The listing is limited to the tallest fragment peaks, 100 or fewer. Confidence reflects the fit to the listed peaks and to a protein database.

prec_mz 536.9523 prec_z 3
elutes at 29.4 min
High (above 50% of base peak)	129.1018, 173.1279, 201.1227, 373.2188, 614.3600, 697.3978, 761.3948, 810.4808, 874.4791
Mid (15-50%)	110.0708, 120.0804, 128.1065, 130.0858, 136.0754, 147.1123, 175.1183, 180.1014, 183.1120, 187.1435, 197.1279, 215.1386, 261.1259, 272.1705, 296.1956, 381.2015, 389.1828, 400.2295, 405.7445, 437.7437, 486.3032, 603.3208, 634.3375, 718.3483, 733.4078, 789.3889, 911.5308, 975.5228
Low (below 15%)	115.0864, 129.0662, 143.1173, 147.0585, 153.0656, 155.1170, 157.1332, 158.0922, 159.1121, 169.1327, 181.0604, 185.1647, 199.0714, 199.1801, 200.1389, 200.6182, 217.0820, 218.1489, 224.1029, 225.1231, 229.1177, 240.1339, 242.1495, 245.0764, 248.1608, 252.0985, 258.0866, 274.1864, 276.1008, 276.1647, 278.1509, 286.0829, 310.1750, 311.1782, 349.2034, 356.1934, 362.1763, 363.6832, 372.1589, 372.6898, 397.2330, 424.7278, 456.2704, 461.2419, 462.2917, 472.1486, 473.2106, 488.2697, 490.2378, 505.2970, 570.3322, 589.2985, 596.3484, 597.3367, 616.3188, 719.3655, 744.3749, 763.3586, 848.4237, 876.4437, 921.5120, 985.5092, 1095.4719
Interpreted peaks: 147.1123 = y1 +K, 218.1489 = y2 +A, 505.2970 = y5 +SSL, 634.3375 = y6 +E, 733.4078 = y7 +V, 129.1018 = b2++ +KK, 763.3586 = b6, 876.4437 = b7 +L, 130.0858 = y1-NH3, 200.1389 = y2-H2O, 201.1227 = y2-NH3, 120.0804 = immonium F
Top candidate: KKFDDELVESSLAK
Match probability: 0.99
Chemical formula: C71H117N17O25; Monoisotopic mass: 1607.8407 Da; Explained intensity: 17%; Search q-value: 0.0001; Protein match: Microspherule protein 1 (MCRS1, Q96EZ8); Organism: Homo sapiens; Neutral mass: 1607.835 Da; Order not fixed by the main ion series: F3-E6, S10-L12

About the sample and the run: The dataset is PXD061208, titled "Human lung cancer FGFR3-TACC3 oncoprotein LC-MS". Species of origin: Homo sapiens. The protease used was trypsin. The spectra come from Orbitrap Exploris 480, and fragmentation was by HCD.